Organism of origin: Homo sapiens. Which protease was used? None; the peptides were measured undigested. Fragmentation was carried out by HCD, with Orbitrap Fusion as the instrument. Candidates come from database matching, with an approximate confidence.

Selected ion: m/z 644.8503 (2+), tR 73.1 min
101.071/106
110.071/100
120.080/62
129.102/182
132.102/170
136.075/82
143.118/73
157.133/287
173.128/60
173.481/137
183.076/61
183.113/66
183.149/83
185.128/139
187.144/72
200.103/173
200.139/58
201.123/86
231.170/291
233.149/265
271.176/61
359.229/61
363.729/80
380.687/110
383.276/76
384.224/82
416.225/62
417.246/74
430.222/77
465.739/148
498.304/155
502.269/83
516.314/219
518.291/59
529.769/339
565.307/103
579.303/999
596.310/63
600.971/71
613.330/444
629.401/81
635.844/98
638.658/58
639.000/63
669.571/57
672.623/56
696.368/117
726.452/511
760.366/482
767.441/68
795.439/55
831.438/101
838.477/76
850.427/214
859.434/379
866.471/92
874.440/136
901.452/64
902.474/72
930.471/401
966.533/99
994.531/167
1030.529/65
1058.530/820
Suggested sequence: RLIDDM(+15.99)VAQVL 0.99
Modified residues: oxidation on M6; Elemental formula: C55H97N15O18S; Calculated mass: 1287.6857 Da; Precursor mass error: +0.3 ppm; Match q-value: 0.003; Protein: Isocitrate dehydrogenase [NADP], mitochondrial (IDH2, P48735); Position in protein: 288-298; Species: Homo sapiens; Neutral mass: 1287.686 Da
Labelled peaks: immonium Q at 101.071; y1 at 132.102; internal AQ at 200.103; y2 at 231.170; y3 at 359.229; b6 2+ at 380.687; b3 at 383.276; b7 2+ at 430.222; b8 2+ at 465.739; b4 at 498.304; b9 2+ at 529.769; b10 2+ at 579.303; b5-NH3 at 596.310; b5 at 613.330; precursor-H2O 2+ at 635.844; b6-CH4SO at 696.368; b6 at 760.366; b7-CH4SO at 795.439; a7 at 831.438; b7 at 859.434; b8-CH4SO at 866.471; a8 at 902.474; b8 at 930.471; b9-CH4SO at 994.531; a9 at 1030.529; b9 at 1058.530